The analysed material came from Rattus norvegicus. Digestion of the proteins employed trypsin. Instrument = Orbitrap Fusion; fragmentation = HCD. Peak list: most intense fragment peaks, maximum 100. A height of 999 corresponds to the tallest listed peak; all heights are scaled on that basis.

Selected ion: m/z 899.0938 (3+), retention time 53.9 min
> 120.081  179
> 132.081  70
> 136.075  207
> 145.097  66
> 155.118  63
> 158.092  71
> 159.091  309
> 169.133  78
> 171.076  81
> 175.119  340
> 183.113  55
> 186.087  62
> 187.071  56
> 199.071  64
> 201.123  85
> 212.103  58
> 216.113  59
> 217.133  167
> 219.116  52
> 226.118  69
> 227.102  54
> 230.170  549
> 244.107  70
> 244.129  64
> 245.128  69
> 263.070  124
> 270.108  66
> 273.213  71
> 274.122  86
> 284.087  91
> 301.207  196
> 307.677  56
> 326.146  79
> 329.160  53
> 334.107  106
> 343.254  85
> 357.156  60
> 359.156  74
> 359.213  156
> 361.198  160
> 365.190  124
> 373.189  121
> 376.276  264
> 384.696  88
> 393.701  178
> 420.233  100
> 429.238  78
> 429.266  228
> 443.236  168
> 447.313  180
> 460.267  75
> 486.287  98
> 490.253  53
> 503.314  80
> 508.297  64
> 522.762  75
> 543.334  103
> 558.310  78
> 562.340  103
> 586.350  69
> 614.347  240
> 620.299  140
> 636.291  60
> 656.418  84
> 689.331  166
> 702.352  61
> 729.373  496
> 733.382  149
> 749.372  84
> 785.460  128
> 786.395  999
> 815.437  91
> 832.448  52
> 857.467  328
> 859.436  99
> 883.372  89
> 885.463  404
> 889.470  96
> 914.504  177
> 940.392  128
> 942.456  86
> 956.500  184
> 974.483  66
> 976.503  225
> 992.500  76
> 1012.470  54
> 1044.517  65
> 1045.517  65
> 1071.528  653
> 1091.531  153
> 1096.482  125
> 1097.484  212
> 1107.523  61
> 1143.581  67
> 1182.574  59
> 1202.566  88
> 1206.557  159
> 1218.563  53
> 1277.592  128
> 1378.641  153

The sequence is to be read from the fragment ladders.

The precursor sits at m/z 899.0938 with charge 3+, so the neutral mass is 2694.260 Da.

y ions, from the C-terminus, starting at water plus a proton (19.018):
y1 175.119: +156.101 = R
y2 361.198: +186.079 = W
y3 460.267: +99.069 = V
y4 620.299: +160.032 = C(+57.02)
y5 733.382: +113.083 = L/I
y6 832.448: +99.066 = V
y7 889.470: +57.022 = G
y8 976.503: +87.033 = S
y9 1091.531: +115.028 = D
y10 1206.557: +115.026 = D
y11 1277.592: +71.035 = A
y12 1378.641: +101.049 = T
From: last y ion; to: whole peptide (MH+); difference: 1316.63 = an unresolved gap

With a proton (1.007) as the starting point, the b ladder from the N-terminus reads:
b1 301.207: +300.200 = A with the terminal +229.16
b2 429.266: +128.059 = Q
b3 486.287: +57.021 = G
b4 614.347: +128.060 = Q
b5 729.373: +115.026 = D
b6 786.395: +57.022 = G
b7 885.463: +99.068 = V
b8 956.500: +71.037 = A
b9 1071.528: +115.028 = D
b10 1218.563: +147.035 = M(+15.99)

Given the precursor mass, the b ion at 1218.563 and the y ion at 1378.641 break bonds that are 99.07 apart: V

The peptide in the match is (tmt)-AQGQDGVADM(ox)VTADDSGVLC(cam)VWR, at 2694.258 Da by calculation. The steps do not tell L from I, so the letters chosen there are not shown by the ladders.

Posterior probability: 0.99
Ions assigned: 175.119 is y1 +R, 361.198 is y2 +W, 460.267 is y3 +V, 620.299 is y4 +C(cam), 733.382 is y5 +L, 832.448 is y6 +V, 889.470 is y7 +G, 976.503 is y8 +S, 1091.531 is y9 +D, 1206.557 is y10 +D, 1277.592 is y11 +A, 1378.641 is y12 +T, 301.207 is b1 +(tmt)-A, 429.266 is b2 +Q, 486.287 is b3 +G, 614.347 is b4 +Q, 729.373 is b5 +D, 786.395 is b6 +G, 885.463 is b7 +V, 956.500 is b8 +A, 1071.528 is b9 +D, 1218.563 is b10 +M(ox), 158.092 is y1-NH3, 443.236 is y3-NH3, 1096.482 is y20-H2O²⁺, 273.213 is a1, 586.350 is a4, 857.467 is a7, 183.113 is internal VT-H2O, 186.087 is internal QG, 187.071 is internal AD, 201.123 is internal VT, 226.118 is internal SGV-H2O, 244.129 is internal SGV, 263.070 is internal DM(ox), 274.122 is internal LC(cam), 334.107 is internal ADM(ox), 359.156 is internal DSGV, 373.189 is internal VLC(cam), 159.091 is Imm-W, 230.170 is whole tag